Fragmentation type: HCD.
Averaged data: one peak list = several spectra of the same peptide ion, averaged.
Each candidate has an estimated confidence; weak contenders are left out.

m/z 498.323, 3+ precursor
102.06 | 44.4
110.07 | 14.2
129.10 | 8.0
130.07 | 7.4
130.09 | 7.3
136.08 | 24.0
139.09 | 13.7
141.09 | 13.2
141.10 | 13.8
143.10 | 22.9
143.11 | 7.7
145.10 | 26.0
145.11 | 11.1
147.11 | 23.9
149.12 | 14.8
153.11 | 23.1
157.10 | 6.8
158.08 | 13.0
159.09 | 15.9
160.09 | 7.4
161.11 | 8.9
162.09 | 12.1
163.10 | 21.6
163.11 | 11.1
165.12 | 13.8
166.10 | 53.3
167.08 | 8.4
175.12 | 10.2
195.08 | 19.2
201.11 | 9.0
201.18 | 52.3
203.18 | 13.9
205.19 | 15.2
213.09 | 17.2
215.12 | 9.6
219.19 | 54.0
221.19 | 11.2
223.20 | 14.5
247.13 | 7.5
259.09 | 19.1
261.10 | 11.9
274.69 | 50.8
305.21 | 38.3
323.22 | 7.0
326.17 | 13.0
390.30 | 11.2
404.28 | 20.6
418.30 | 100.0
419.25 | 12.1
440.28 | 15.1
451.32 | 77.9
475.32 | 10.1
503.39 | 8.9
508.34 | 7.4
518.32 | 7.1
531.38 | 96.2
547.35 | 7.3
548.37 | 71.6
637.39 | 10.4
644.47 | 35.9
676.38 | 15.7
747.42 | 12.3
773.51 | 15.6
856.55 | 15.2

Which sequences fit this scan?
(itraq8)-LLLETAPK(itraq8) 99%

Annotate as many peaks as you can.
451.32 is y1; 548.37 is y2; 274.69 is y2 2+; 418.30 is b1; 531.38 is b2; 644.47 is b3; 773.51 is b4; 856.55 is b5-H2O; 390.30 is a1; 102.06 is Imm-E; 305.21 is whole tag

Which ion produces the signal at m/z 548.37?
The peak at m/z 548.37 belongs to y2, i.e. the last 2 residues (PK), charge 1+.

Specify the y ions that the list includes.
y1 and y2.